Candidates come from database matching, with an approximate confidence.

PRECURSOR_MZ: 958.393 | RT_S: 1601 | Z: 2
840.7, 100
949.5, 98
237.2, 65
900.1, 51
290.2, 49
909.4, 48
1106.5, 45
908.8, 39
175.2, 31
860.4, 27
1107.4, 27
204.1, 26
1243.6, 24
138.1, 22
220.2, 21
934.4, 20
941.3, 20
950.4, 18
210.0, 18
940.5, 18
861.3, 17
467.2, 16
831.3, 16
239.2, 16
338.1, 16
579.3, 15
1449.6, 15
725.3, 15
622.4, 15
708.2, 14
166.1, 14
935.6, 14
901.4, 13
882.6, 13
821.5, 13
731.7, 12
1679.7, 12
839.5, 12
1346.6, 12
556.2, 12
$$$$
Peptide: VHTECCHGDLLECADDR
ID confidence: 0.99
Other contenders: none in contention
Modified residues: none | Monoisotopic mass: 1914.7659 Da | Explained intensity: 69% | Cleavages seen: 13 of 16 | Species: Homo sapiens
Marked peaks: 840.7 [y15++]; 949.5 [parent-H2O++]; 237.2 [b2]; 900.1 [y16-H2O++]; 290.2 [y2]; 1106.5 [y10]; 908.8 [y16++]; 175.2 [y1]; 1107.4 [y10 13C]; 1243.6 [y11]; 934.4 [y8]; 467.2 [b4]; 831.3 [y15-H2O++]; 338.1 [b3]; 579.3 [y5]; 1449.6 [y13]; 725.3 [y13++]; 622.4 [y11++]; 708.2 [y6]; 935.6 [y8 13C]; 821.5 [y7]; 1679.7 [y15]; 1346.6 [y12]

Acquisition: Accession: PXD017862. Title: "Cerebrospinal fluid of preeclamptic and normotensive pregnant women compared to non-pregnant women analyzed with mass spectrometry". The sample is from Homo sapiens. Enzyme used for proteolysis: trypsin. MS/MS on Orbitrap Fusion Lumos, fragmentation by HCD. Expect fragment mass errors of up to 0.5 m/z.